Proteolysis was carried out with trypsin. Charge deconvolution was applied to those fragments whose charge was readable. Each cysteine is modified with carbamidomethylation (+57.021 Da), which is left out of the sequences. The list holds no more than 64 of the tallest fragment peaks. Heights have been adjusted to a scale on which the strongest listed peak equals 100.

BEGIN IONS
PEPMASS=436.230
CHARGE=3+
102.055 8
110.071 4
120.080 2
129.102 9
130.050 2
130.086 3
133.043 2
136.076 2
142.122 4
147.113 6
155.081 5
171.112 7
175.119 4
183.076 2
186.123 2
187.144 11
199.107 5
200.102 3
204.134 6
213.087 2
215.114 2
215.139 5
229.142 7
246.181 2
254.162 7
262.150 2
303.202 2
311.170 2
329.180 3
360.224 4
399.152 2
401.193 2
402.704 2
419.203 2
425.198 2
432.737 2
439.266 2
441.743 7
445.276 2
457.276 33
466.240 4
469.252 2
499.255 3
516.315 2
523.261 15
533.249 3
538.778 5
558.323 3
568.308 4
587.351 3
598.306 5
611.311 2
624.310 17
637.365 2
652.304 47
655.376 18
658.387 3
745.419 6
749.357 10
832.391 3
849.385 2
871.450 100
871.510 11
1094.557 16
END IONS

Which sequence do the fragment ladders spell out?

Converting the precursor at m/z 436.230 (3+) to neutral mass gives 1305.668 Da.

Stepping through the y ions from the C-terminus, beginning from water plus a proton (19.018):
y1 147.113: +128.095 = K
y2 204.134: +57.021 = G
y3 303.202: +99.068 = V
y4 360.224: +57.022 = G
y5 457.276: +97.052 = P
y6 558.323: +101.047 = T
y7 655.376: +97.053 = P
From the last y ion up to MH+: 651.30 = an unresolved gap

b ions read from the N-terminal end; the starting point is a proton (1.007):
b2 254.162: +253.155 = a gap that could be P + R
b4 466.240: +212.078 = a gap that could be D + P
b5 523.261: +57.021 = G
b6 652.304: +129.043 = E
b7 749.357: +97.053 = P

That gives [253.155 Da][212.078 Da]GEPTPGVGK; these steps do not settle the rest.

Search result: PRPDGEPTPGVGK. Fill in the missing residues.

- PR: calculated 253.154, observed 253.155
- PD: calculated 212.080, observed 212.078
Calculated mass 1305.668 Da; observed 1305.668 Da.

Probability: 99%
Labelled peaks: imm E = 102.055; y_1-H2O = 129.102; y_1-NH3 = 130.086; y_1 = 147.113; y_2-H2O = 186.123; y_2 = 204.134; y_5++ = 229.142; b_2 = 254.162; y_3 = 303.202; internal-PGVG = 311.170; y_4 = 360.224; internal-PDGE = 399.152; y_5 = 457.276; b_4 = 466.240; b_5 = 523.261; y_6 = 558.323; a_6 = 624.310; y_7-H2O = 637.365; b_6 = 652.304; y_7 = 655.376; b_7 = 749.357; b_8-H2O = 832.391